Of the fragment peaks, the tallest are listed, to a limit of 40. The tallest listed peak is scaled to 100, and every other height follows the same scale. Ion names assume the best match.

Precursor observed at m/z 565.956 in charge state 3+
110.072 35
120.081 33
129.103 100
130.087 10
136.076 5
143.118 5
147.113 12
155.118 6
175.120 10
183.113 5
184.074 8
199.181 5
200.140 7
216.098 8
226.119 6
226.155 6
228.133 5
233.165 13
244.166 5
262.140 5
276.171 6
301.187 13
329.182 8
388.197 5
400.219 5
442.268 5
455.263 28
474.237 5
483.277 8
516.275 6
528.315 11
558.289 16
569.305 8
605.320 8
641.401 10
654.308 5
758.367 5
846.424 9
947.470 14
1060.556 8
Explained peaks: 147.113 = y1, 262.140 = y2, 558.289 = y6, 654.308 = y12²⁺, 129.103 = y1-H2O, 130.087 = y1-NH3, 483.277 = y10-H3PO4²⁺, 605.320 = y12-H3PO4²⁺, 400.219 = b7-H3PO4²⁺, 233.165 = a2, 226.119 = int(PGA), 120.081 = immonium F
Putative IDs:
1) IFKPM[+15.9949]S[+79.9663]PKLPGAADK	probable
PTMs: oxidation on M5 and phosphorylation on S6; Calculated mass: 1694.8467 Da; Share of listed intensity explained: 47%; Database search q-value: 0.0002; Protein: Fso1 (so, Q7SDK1); Measured neutral mass: 1694.846 Da; Residues whose order the peaks leave open: I1-K3, P4-L9, P10-A13

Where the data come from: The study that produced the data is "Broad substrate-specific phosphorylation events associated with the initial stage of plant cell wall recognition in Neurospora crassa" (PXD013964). Biological source: Neurospora crassa. Sample conditions: strain: FGSC 2489; genotype: wild type; medium: Vogel's salts, pre-grown on 2% sucrose; treatment: cellobiose; dose: 0.5%; time: 2 minute; extract: IMAC phosphopeptide enrichment. Enzyme: trypsin. Instrument = Q Exactive.